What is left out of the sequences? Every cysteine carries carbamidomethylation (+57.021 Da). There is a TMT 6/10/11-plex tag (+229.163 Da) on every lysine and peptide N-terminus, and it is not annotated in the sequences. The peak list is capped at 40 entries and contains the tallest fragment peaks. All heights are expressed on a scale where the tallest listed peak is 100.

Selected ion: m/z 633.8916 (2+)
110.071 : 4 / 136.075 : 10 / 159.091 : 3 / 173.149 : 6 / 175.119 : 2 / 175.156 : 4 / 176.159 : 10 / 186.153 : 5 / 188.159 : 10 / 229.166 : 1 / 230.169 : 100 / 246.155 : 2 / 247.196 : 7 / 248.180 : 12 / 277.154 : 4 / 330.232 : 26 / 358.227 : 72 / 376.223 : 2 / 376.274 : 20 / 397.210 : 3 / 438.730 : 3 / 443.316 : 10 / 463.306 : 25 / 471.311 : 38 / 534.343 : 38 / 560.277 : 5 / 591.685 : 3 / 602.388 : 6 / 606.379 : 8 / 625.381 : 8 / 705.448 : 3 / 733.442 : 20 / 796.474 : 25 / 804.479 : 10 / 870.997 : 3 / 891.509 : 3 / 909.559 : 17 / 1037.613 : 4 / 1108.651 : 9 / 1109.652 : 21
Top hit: QLYVASK
ID confidence: 99%
Modified residues: only the fixed ones
Formula: C53[13C]8H101N11[15N]2O15
Monoisotopic mass: 1265.7749 Da
Mass error: -4.9 ppm
Source protein: Dedicator of cytokinesis protein 2 (Dock2, Q8C3J5)
Order not shown by the fragments: Y3-V4
Labelled peaks: 376.274 -> y_1; 463.306 -> y_2; 534.343 -> y_3; 796.474 -> y_5; 909.559 -> y_6; 358.227 -> b_1; 471.311 -> b_2; 733.442 -> b_4; 804.479 -> b_5; 891.509 -> b_6; 330.232 -> a_1; 443.316 -> a_2; 606.379 -> a_3; 705.448 -> a_4; 625.381 -> p-NH3++; 277.154 -> int(LY); 376.223 -> int(LYV); 136.075 -> immonium Y; 230.169 -> cleaved tag

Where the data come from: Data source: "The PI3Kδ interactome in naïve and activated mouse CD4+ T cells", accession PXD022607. Source species: Mus musculus. Experimental condition: material: CD4+ T cell blasts; extract: streptavidin affinity purification; mixed: p110δ-AviTag vs control pull-down, unstimulated vs TCR-stimulated. Proteins were digested with trypsin. These are HCD spectra acquired on Q Exactive Plus.